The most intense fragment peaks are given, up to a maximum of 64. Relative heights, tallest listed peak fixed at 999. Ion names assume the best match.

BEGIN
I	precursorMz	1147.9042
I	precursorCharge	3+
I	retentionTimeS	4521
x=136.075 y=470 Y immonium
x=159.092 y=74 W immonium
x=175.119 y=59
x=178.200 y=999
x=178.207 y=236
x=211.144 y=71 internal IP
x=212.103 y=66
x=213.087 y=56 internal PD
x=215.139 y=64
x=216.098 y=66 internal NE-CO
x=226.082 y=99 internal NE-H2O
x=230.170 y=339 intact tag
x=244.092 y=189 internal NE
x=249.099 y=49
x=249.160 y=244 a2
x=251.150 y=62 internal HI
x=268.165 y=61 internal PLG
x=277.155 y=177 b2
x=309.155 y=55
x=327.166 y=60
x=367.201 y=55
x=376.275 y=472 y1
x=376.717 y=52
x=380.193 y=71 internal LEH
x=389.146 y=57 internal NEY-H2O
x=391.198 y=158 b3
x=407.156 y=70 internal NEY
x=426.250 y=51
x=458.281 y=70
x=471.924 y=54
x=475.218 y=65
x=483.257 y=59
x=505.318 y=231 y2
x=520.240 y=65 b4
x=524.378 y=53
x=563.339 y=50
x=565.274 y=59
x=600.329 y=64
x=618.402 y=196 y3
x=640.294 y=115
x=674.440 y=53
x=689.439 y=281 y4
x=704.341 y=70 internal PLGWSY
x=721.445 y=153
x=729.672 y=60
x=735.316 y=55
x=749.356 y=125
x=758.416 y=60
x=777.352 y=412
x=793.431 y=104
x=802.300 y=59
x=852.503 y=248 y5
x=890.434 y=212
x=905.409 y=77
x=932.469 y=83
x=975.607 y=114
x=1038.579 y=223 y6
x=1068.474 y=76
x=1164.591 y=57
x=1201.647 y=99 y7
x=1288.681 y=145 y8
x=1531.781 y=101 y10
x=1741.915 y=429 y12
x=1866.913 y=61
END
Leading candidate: YLNEYGAPDAGGLEHIPLGWSYWYALEK(tmt) (90%)
Elemental formula: C161[13C]4H230N35[15N]O45; Explained intensity: 54%; Bond coverage: 13 of 27; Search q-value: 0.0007; Protein: N-acetylglucosamine-6-sulfatase (Gns, Q8BFR4); Observed mass: 3440.691 Da; Order not shown by the fragments: Y1-L2, Y5-I16, P17-L18, G19-W20

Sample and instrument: Taxonomy: Mus musculus. Conditions of this sample: run type: fraction series; material: liver; genotype: Hlcs floxed; time: 24 h fasted; tmt mix: eGFP-injected control and iCre-injected Hlcs liver knockout; fraction: 7. The protease used was trypsin. The fragmentation method was HCD, and the measurements were made on Orbitrap Fusion Lumos.